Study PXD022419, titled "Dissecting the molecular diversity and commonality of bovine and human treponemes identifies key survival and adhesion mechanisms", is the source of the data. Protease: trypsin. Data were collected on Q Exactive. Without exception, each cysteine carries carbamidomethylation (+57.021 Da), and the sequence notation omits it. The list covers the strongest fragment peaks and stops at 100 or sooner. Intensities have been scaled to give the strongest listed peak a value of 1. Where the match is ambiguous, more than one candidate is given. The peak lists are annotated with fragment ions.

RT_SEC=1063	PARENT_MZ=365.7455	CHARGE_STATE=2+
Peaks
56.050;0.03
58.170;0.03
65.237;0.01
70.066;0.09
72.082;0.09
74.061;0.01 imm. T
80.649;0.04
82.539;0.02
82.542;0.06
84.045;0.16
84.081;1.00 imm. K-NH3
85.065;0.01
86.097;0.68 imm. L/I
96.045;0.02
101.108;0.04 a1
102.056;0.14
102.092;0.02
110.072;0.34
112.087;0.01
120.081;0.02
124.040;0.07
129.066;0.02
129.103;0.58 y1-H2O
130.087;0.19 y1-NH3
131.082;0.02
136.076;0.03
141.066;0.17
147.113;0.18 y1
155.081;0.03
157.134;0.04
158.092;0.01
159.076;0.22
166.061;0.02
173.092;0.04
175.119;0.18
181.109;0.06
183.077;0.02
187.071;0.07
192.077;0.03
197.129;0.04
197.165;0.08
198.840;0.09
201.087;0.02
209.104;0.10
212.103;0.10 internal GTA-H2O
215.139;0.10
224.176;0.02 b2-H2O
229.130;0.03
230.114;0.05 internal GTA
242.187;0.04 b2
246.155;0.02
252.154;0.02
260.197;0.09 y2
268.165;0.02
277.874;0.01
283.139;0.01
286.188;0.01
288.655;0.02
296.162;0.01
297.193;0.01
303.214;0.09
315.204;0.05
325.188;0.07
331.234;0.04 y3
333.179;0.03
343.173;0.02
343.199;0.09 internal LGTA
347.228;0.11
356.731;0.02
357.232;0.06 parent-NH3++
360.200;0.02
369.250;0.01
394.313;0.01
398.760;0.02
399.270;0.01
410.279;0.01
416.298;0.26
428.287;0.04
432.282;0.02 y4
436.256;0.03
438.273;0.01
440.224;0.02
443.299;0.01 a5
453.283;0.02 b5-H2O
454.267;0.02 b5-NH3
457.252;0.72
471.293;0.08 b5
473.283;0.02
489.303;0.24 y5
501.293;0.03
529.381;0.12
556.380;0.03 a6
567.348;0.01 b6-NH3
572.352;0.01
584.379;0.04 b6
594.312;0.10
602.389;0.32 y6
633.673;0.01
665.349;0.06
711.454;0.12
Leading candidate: KLGTALK
Estimated confidence: tentative
Next best: KIGTAIK (tentative)
Mass alone cannot separate the I and L versions.
Likely interfering peptide: GEEIAHPNAR/3 at m/z 365.19, with y1 175.119, b2 187.071, y2 246.155, y3 360.200, y4 457.252, y5 594.312, y6 665.349